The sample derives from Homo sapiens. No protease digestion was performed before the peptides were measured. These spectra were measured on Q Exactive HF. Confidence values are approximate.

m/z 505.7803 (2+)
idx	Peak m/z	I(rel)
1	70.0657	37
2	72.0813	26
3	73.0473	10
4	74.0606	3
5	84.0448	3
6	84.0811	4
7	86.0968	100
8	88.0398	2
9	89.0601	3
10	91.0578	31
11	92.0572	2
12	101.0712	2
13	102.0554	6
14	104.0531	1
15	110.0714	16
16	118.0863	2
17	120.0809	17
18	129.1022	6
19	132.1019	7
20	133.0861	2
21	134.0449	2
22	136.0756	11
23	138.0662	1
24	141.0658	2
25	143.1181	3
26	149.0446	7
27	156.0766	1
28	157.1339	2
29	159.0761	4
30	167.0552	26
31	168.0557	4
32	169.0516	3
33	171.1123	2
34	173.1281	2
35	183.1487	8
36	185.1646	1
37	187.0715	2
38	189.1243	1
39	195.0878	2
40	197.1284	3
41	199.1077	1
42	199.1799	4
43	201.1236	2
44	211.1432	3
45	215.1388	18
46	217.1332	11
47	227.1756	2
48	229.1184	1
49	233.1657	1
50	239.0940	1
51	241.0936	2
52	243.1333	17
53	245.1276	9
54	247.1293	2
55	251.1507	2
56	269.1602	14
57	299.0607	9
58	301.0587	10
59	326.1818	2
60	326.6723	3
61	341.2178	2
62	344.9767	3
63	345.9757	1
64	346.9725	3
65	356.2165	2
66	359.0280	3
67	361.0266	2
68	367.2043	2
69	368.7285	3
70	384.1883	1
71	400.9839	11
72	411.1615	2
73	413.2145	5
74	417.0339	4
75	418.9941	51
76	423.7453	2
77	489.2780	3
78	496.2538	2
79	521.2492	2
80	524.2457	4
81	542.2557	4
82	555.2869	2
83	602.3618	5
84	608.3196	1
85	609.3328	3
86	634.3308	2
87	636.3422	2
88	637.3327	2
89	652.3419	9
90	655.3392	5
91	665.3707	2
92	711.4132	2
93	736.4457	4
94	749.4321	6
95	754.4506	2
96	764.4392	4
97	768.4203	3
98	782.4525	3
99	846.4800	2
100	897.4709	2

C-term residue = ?
Leucine or isoleucine (L/I).

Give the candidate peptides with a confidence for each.
IEILESGHL
How sure: secure

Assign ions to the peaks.
imm E-H2O at 84.0448, imm L/I at 86.0968, imm E at 102.0554, imm H at 110.0714, y1 at 132.1019, a2 at 215.1388, b2 at 243.1333, y2-H2O at 251.1507, y2 at 269.1602, y3 at 326.1818, b3 at 356.2165, internal ESGH at 411.1615, y4 at 413.2145, y5-H2O at 524.2457, y5 at 542.2557, y6-H2O at 637.3327, y6 at 655.3392, y7 at 768.4203, y8 at 897.4709

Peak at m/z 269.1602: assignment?
The peak at m/z 269.1602 is y2: the last 2 residues (HL), charge 1+.

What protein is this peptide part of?
DNA polymerase lambda (POLL, Q9UGP5), residues 314 to 322.

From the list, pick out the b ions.
b2 and b3.

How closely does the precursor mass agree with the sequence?
m/z calculated: 505.7795. Resulting error: +1.6 ppm.